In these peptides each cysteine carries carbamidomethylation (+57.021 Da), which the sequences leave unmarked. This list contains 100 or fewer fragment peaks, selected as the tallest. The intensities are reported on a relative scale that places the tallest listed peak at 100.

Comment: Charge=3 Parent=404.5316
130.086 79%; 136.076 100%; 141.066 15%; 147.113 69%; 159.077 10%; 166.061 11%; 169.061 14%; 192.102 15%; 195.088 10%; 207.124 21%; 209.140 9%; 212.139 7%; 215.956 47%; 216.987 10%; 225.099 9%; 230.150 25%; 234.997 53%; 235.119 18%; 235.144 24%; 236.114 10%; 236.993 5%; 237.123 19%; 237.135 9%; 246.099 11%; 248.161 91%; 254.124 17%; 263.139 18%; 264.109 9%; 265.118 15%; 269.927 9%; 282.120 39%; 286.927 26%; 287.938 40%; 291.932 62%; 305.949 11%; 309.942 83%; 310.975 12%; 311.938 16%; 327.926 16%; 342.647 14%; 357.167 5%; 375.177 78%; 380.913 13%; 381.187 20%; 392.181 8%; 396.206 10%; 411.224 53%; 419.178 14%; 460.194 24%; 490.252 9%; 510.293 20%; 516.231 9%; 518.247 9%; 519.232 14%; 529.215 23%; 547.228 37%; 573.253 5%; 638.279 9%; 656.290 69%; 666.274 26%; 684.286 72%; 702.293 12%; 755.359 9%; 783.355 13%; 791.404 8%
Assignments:
ion	m/z
y1 +K	147.113
y2 +T	248.161
y3 +Y	411.224
y4 +V	510.293
y7 +GSH	791.404
y7²⁺	396.206
b7	702.293
y1-NH3	130.086
y2-H2O	230.150
b2-H2O	169.061
b5-H2O	460.194
b6-H2O	547.228
b7-H2O	684.286
b7-H2O²⁺	342.647
b8-H2O	783.355
b8-H2O²⁺	392.181
a2	159.077
internal HG	195.088
internal PH-CO	207.124
internal HV-CO	209.140
internal SH	225.099
internal PH	235.119
internal VY-CO	235.144
internal YT-CO	237.123
internal HV	237.135
internal VY	263.139
internal HGS-H2O	264.109
internal YT	265.118
internal HGS	282.120
internal GSHV	381.187
internal HGSH	419.178
internal PHGSH	516.231
imm. Y	136.076
First choice: EGPHGSHVYTK (prob. 0.99)
Mods: none
Molecular formula: C53H78N16O17
Mass error: -0.1 ppm
Bonds covered: 5 of 10
Protein: Alpha-2-macroglobulin (A2M, F6RI47)
Residues: 1140-1150
Species: Equus caballus

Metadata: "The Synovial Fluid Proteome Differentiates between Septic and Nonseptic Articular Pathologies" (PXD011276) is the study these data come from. Sample source (organism): Equus caballus. Sample details: material: synovial fluid; health: osteochondrosis; extract: ProteoMiner low-abundance protein enrichment, on-bead tryptic digest. Proteins were cut into peptides with trypsin. The data come from Q Exactive.